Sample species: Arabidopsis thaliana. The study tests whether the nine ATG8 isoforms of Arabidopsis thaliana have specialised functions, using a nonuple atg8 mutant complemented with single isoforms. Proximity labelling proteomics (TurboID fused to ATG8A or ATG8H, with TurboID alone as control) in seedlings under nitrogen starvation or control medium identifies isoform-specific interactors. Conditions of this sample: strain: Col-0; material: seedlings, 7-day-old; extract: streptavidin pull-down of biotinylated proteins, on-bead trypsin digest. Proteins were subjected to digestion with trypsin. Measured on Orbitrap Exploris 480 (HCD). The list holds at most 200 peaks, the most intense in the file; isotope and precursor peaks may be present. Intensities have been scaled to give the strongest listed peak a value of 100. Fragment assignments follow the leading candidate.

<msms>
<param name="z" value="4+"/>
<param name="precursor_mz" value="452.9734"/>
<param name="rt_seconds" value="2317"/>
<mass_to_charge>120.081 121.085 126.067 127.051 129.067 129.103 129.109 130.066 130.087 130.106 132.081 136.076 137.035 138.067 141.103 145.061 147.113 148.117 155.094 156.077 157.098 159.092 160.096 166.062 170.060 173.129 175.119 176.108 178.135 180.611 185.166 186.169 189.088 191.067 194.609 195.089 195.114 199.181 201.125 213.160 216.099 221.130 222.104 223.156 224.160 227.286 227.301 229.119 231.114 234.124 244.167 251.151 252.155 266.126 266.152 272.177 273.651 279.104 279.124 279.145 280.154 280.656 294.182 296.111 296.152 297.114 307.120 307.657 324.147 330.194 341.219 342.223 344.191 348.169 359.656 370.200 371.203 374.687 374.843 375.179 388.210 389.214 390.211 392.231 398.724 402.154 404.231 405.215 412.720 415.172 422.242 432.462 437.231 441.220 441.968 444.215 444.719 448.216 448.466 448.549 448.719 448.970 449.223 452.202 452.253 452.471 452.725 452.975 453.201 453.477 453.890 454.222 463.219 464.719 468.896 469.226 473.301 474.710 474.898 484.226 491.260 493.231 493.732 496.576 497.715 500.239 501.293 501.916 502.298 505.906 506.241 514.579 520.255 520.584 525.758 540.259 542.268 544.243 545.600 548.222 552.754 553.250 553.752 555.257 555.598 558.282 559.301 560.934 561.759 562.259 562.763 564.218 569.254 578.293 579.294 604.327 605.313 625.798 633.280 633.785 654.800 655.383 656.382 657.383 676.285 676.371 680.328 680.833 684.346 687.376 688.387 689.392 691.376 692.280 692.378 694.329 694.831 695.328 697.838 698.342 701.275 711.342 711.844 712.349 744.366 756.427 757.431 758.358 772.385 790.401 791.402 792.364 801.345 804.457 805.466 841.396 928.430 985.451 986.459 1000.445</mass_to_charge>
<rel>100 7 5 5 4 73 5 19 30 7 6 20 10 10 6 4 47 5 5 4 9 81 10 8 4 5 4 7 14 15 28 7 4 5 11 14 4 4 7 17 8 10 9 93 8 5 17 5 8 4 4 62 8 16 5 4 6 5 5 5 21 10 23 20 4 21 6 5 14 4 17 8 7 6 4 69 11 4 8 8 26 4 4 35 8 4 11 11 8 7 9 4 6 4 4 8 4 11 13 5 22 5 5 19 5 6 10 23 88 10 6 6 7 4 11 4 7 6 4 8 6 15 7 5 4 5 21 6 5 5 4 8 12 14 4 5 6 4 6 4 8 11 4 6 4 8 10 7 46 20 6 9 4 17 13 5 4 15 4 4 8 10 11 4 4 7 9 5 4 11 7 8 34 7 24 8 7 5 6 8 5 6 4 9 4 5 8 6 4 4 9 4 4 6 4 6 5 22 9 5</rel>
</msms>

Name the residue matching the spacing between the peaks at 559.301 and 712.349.
The difference is 153.048, which corresponds to histidine (H) with oxidation, residue mass 153.054.

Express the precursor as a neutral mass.
1807.864 Da, calculated as (m/z − 1.00728) × 4.

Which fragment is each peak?
| m/z | ion |
|---|---|
| 147.11 | y_1 |
| 294.18 | y_2 |
| 422.24 | y_3 |
| 559.30 | y_4 |
| 280.15 | y_4++ |
| 712.35 | y_5 |
| 841.40 | y_6 |
| 928.43 | y_7 |
| 464.72 | y_7++ |
| 985.45 | y_8 |
| 493.23 | y_8++ |
| 561.76 | y_9++ |
| 374.84 | y_9+++ |
| 654.80 | y_10++ |
| 711.34 | y_11++ |
| 520.26 | y_12+++ |
| 251.15 | b_2 |
| 388.21 | b_3 |
| 194.61 | b_3++ |
| 501.29 | b_4 |
| 687.38 | b_5 |
| 344.19 | b_5++ |
| 412.72 | b_6++ |
| 625.80 | b_10++ |
| 694.33 | b_11++ |
| 463.22 | b_11+++ |
| 758.36 | b_12++ |
| 505.91 | b_12+++ |
| 129.10 | y_1-H2O |
| 130.09 | y_1-NH3 |
| 404.23 | y_3-H2O |
| 405.22 | y_3-NH3 |
| 542.27 | y_4-NH3 |
| 348.17 | y_5-NH3++ |
| 484.23 | y_8-H2O++ |
| 552.75 | y_9-H2O++ |
| 553.25 | y_9-NH3++ |
| 370.20 | b_3-H2O |
| 540.26 | b_9-H2O++ |
| 223.16 | a_2 |
| 473.30 | a_4 |
| 448.72 | prec-NH3++++ |
| 452.98 | prec++++ |
| 127.05 | internal GS-H2O |
| 145.06 | internal GS |
| 195.09 | internal HG |
| 266.13 | internal HQ |
| 296.15 | internal WH-CO |
| 324.15 | internal WH |
| 437.23 | internal HIW |
| 548.22 | internal EH(ox)HQ |
| 120.08 | immonium F |
| 159.09 | immonium W |
| 121.09 | immonium F isotope |
| 148.12 | y_1 isotope |
| 160.10 | immonium W isotope |
| 224.16 | a_2 isotope |
| 252.16 | b_2 isotope |
| 280.66 | y_4++ isotope |
| 371.20 | b_3-H2O isotope |
| 375.18 | y_9+++ isotope |
| 389.21 | b_3 isotope |
| 448.97 | prec-NH3++++ isotope |
| 449.22 | prec-NH3++++ 2nd isotope |
| 493.73 | y_8++ isotope |
| 502.30 | b_4 isotope |
| 506.24 | b_12+++ isotope |
| 520.58 | y_12+++ isotope |
| 553.75 | y_9-NH3++ isotope |
| 562.26 | y_9++ isotope |
| 562.76 | y_9++ 2nd isotope |
| 694.83 | b_11++ isotope |
| 695.33 | b_11++ 2nd isotope |
| 711.84 | y_11++ isotope |
| 986.46 | y_8 isotope |

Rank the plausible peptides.
  HIHIWHGSEH(ox)HQFK [probable]

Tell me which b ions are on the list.
b2, b3, b4, b5, b6, b10, b11 and b12.

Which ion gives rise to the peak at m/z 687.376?
The peak at m/z 687.376 is b_5: the first 5 residues (HIHIW), charge 1+.

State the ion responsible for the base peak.
The signal at m/z 120.081 is annotated immonium F: the immonium ion of phenylalanine.